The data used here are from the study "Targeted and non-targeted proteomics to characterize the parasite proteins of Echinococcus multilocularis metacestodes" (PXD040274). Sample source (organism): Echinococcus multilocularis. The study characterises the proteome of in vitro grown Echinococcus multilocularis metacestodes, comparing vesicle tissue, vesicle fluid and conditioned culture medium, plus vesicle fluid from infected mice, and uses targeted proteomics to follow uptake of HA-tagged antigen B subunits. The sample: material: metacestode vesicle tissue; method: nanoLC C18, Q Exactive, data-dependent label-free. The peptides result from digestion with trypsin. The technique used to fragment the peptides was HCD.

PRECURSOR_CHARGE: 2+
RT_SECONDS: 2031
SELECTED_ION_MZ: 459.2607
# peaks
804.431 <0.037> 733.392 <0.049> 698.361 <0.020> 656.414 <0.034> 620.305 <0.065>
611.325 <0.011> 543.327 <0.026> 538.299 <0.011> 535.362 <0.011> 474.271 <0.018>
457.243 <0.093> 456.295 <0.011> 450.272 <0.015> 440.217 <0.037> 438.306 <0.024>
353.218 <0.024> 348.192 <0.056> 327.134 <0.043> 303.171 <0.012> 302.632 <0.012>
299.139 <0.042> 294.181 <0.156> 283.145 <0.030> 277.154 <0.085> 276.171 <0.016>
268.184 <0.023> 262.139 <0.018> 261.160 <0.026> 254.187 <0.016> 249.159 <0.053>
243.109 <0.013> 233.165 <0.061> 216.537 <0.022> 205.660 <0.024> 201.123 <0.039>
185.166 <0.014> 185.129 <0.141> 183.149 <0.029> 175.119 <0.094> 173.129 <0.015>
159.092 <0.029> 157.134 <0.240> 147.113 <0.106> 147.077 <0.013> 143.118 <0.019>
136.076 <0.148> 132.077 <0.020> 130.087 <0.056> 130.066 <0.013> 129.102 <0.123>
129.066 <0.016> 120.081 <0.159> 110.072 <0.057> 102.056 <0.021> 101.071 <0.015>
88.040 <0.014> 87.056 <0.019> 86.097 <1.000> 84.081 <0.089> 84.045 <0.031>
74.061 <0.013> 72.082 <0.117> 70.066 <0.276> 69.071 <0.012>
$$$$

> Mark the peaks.
147.113 y1, 294.181 y2, 457.243 y3, 620.305 y4, 733.392 y5, 804.431 y6, 185.129 b2, 129.102 y1-H2O, 130.087 y1-NH3, 276.171 y2-H2O, 277.154 y2-NH3, 440.217 y3-NH3, 157.134 a2, 299.139 int(YY-CO), 327.134 int(YY), 348.192 int(ALY), 84.081 immonium K-NH3, 86.097 immonium L/I, 120.081 immonium F, 136.076 immonium Y

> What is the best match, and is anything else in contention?
LALYYFK
Assignment confidence: 99%

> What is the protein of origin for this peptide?
Protein sel 1 1 (EmuJ_000104800, A0A087VY66), residues 219 to 225.

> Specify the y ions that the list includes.
y1, y2, y3, y4, y5 and y6.